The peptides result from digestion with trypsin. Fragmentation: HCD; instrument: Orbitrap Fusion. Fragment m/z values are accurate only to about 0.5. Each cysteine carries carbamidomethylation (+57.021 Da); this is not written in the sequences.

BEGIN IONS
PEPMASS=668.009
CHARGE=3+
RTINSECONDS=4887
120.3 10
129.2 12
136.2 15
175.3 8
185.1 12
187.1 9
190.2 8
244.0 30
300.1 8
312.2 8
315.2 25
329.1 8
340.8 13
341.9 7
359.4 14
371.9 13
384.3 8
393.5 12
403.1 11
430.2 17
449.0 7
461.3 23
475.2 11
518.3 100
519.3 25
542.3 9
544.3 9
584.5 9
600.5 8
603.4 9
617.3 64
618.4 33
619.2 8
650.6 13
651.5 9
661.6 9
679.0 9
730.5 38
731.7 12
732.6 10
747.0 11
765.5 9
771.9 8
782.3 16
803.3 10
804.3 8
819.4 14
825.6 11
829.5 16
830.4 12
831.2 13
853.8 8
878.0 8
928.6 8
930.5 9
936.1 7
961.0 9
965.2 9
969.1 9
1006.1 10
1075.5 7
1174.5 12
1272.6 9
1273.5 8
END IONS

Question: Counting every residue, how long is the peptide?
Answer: The peptide has 20 residues.

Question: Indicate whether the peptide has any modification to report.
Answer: None to report.

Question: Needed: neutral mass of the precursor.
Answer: Take the m/z, subtract 1.00728, multiply what remains by 3, and you get 2001.005 Da.

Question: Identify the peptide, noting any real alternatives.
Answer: DAGVSASEIDEVVLVGGQTR
P(correct): 0.99
Not ruled out: none close

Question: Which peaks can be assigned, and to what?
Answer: 175.3 y1; 187.1 b2; 244.0 b3; 315.2 a4; 430.2 b5; 461.3 y4; 518.3 y5; 519.3 y5 13C; 600.5 y6-NH3; 617.3 y6; 618.4 y6 13C; 730.5 y7; 829.5 y8; 928.6 y9; 1272.6 b13; 1273.5 b13 13C

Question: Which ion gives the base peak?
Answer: That's y5 at m/z 518.3, in other words the last 5 residues (GGQTR), charge 1+.

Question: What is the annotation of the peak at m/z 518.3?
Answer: That's y5 at m/z 518.3, in other words the last 5 residues (GGQTR), charge 1+.

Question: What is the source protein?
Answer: Chaperone protein DnaK (dnaK, A9W6R7), residues 321 to 340.